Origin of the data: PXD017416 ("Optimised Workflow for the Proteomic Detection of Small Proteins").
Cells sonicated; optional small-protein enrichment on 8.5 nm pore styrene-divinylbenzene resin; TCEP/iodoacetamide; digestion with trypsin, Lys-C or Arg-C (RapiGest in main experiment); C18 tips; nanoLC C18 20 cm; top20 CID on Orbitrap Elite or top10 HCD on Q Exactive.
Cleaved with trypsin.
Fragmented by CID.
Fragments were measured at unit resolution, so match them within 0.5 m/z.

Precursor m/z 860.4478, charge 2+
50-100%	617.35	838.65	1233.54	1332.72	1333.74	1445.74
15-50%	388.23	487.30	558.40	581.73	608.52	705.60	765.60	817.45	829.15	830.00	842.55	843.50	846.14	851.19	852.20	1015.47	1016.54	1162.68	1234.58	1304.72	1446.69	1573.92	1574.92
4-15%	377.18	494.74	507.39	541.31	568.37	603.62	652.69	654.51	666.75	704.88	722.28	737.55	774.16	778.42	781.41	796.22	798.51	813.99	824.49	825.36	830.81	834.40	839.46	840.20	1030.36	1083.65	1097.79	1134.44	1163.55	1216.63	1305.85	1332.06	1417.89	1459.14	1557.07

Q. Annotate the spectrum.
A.
y3 +LQK 388.23
y4 +V 487.30
y5 +A 558.40
y6 +F 705.60
y9 +QSY 1083.65
b3 +RGY 377.18
b6 +PYQ 765.60
b8 +SY 1015.47
b9 +F 1162.68
b10 +A 1233.54
b10 2+ 617.35
b11 +V 1332.72
b12 +L 1445.74
b13 +Q 1573.92
y5-NH3 541.31
b7-H2O 834.40
b10-NH3 1216.63
a6 737.55
b8 iso1 1016.54
b9 iso1 1163.55
b10 iso1 1234.58
b11 iso1 1333.74
b12 iso1 1446.69
b13 iso1 1574.92

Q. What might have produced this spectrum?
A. RGYPYQSYFAVLQK, 99%

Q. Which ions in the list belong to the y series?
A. y3, y4, y5, y6 and y9.

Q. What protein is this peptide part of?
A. Uncharacterized protein YjcN (yjcN, O31636), residues 46 to 59.

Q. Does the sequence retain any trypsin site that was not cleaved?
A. n = 1; after R1.

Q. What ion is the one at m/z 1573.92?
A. That's b13 at m/z 1573.92, in other words the first 13 residues (RGYPYQSYFAVLQ), charge 1+.